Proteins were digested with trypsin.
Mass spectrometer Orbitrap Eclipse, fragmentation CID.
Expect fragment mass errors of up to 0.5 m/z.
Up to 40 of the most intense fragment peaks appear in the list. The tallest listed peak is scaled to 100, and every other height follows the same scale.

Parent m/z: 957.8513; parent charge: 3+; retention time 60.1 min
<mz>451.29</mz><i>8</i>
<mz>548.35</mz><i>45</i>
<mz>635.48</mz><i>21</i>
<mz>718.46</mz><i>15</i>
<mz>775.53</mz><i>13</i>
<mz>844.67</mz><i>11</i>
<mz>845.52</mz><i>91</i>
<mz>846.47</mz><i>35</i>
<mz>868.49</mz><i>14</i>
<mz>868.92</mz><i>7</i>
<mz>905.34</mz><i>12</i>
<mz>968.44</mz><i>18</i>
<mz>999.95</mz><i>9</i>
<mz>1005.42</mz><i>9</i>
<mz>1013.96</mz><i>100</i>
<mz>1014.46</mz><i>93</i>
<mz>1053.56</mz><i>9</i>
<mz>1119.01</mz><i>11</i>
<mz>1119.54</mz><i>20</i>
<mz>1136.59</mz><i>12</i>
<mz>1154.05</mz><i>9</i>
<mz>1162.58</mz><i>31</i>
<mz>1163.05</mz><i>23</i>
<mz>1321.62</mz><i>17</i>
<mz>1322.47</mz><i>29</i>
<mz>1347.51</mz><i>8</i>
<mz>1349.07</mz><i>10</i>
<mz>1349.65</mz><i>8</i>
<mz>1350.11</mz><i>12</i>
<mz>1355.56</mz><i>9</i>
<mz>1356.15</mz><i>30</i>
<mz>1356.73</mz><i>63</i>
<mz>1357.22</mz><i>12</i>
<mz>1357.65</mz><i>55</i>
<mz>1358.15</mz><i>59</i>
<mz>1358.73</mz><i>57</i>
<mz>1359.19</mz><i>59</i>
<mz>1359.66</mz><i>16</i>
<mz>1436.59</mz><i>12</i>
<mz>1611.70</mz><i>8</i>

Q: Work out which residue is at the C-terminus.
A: K, that is, lysine.

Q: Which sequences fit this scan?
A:
  (tmtpro)-C(cam)QSQC(cam)PAWNTGK(tmtpro)PLSPK(tmtpro) - confident, 99%

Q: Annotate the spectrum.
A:
| m/z | ion |
|---|---|
| 451.29 | y1 |
| 548.35 | y2 |
| 635.48 | y3 |
| 718.46 | y8^2+ |
| 775.53 | y9^2+ |
| 845.52 | y5 |
| 846.47 | y5 isotope |
| 868.49 | y10^2+ |
| 968.44 | b5 |
| 1013.96 | b12^2+ |
| 1053.56 | b13-H2O^2+ |
| 1119.01 | b14^2+ |
| 1136.59 | b7 |
| 1154.05 | b15-NH3^2+ or b15-H2O^2+ |
| 1162.58 | b15^2+ |
| 1322.47 | b8 |
| 1436.59 | b9 |

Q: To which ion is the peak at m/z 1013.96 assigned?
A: m/z 1013.96: b12^2+, the first 12 residues (CQSQCPAWNTGK), charge 2+.

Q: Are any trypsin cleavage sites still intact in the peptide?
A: Missed cleavages: none.

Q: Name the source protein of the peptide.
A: (Fe-S)-binding protein (J4032_01260, A0ABY3WF97), residues 308 to 324; the same sequence is also encoded elsewhere (other genes: 1).

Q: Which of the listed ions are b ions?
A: b5, b7, b8, b9, b12, b14 and b15.